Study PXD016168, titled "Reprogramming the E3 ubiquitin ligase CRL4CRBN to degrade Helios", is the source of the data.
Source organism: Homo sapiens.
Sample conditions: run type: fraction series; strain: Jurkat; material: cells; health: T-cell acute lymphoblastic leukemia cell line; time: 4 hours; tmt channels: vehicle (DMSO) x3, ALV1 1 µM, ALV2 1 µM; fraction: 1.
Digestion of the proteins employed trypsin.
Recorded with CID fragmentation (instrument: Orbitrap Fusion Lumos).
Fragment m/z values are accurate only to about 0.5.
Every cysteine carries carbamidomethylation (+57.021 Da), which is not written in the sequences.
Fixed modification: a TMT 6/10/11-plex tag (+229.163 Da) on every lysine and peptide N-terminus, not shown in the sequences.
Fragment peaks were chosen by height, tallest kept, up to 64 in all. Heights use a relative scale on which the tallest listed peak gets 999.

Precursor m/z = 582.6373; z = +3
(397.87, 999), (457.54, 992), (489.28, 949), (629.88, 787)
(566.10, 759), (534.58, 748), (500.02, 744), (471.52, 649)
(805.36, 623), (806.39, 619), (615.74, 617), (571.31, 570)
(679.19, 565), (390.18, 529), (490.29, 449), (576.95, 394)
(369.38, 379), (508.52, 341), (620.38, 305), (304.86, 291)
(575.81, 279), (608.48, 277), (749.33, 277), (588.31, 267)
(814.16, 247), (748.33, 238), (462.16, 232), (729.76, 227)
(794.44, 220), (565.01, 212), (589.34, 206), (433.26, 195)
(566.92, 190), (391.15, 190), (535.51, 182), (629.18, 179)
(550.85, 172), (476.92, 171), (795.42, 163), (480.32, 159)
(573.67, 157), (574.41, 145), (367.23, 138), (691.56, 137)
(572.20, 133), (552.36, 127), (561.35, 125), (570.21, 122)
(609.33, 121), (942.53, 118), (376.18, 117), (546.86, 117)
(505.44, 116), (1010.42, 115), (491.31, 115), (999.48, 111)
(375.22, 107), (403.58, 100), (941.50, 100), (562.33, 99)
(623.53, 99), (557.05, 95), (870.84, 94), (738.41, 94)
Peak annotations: 304.86: b3++ | 367.23: b1 | 369.38: b4++ | 390.18: y3 | 391.15: y3 isotope | 397.87: b5++ | 471.52: b6++ | 476.92: y8++ | 480.32: b2 | 489.28: y4 | 500.02: b7++ | 505.44: y9++ | 576.95: p-H2O+++ | 588.31: y5 | 608.48: b3 | 609.33: b3 isotope | 679.19: b10++ | 748.33: y6 | 794.44: b5 | 805.36: y7 | 941.50: b6
Peptide: HLQEGFGCVVTNR
How sure: 99%
Theoretical neutral mass: 1744.8882 Da; Explained intensity: 42%; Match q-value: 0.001; From protein: SERPINE1 mRNA-binding protein 1 (SERBP1, Q8NC51); Residues: 4-16; Protein's organism: Homo sapiens; Neutral mass: 1744.890 Da; Residues the ladder does not order: T11-R13